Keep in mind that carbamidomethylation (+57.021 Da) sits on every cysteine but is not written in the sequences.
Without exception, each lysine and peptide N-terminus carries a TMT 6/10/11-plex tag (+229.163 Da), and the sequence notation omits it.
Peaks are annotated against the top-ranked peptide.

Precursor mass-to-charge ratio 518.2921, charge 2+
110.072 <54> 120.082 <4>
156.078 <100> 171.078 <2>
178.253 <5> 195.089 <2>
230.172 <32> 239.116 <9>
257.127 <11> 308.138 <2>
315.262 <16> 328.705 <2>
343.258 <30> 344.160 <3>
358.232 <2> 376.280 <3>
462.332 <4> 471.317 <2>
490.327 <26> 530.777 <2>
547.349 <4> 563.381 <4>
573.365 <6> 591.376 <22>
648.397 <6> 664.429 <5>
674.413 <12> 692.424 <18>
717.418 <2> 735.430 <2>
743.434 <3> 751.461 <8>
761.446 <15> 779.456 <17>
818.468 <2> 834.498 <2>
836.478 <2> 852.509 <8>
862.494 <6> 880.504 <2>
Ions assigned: y1 at 156.078; imm(H) at 110.072; tag ion at 230.172; b1 at 343.258; b2 at 490.327; b3 at 591.376; b4 at 692.424; b5 at 779.456; a1 at 315.262; b5-18 at 761.446; b4-18 at 674.413; y2 at 257.127; y2-18 at 239.116; a5 at 751.461; a6 at 852.509; b6-18 at 862.494; b3-18 at 573.365; a4 at 664.429; imm(F) at 120.082; a3 at 563.381; a2 at 462.332; y3 at 344.160; b6 at 880.504
Sequence: IFTTSTH
How sure: 0.99
PTMs: only the fixed ones; Monoisotopic mass: 1034.5600 Da; Share of listed intensity explained: 90%; Bonds covered: 6 of 6; Source protein: DNA gyrase subunit A (gyrA, B8FXX1); Location: 549-555; Termini: one end was not made by the enzyme; Stretches of unproven order: none

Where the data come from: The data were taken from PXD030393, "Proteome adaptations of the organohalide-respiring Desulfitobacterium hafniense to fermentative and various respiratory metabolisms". The sample under study is from Desulfitobacterium hafniense DCB-2. Recorded for this sample: strain: DCB-2; material: cells; extract: OFF-Gel peptide fraction; fraction: 10. Protease for the digest: trypsin. Which instrument and fragmentation? Orbitrap Fusion Lumos and HCD.